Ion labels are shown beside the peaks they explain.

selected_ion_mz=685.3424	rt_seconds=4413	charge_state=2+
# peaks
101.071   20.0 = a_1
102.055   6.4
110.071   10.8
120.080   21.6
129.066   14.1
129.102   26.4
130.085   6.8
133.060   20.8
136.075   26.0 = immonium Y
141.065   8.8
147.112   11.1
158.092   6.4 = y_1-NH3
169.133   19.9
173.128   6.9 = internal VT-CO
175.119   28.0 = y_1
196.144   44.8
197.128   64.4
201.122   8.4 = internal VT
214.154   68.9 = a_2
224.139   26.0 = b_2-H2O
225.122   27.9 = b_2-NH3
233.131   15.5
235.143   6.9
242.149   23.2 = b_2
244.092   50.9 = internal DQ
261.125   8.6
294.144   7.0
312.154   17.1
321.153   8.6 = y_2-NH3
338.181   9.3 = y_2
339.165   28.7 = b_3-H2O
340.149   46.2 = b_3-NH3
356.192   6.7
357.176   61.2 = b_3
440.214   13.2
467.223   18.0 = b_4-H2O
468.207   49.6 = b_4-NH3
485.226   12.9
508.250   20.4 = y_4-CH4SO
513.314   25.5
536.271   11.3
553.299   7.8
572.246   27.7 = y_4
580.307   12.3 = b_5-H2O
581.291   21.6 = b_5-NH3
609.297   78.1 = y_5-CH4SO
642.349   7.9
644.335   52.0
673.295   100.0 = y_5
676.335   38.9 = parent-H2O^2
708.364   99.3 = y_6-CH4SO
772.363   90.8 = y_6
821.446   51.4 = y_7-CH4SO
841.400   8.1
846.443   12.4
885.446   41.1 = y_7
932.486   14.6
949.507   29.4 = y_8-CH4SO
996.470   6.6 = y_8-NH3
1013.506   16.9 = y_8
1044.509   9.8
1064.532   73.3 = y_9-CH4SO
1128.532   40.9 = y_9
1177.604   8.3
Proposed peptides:
#1 QLDQLVTSM(ox)YR	confident
Modifications: oxidation on M9 | Precursor mass error: -0.4 ppm | Intensity explained: 72% | Protein match: DUOX (MEDL_49121, A0A8S3TS27) | Location: 421-431 | Taxon: Mytilus edulis | Stretches of unproven order: Q1-L2, S8-M9

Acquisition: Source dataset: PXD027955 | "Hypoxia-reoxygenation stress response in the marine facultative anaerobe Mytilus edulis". The sample originates from Mytilus edulis. Experimental condition: material: digestive gland mitochondria; extract: phosphoprotein enrichment; treatment: normoxic control. The proteins underwent trypsin digestion. Recorded on Q Exactive.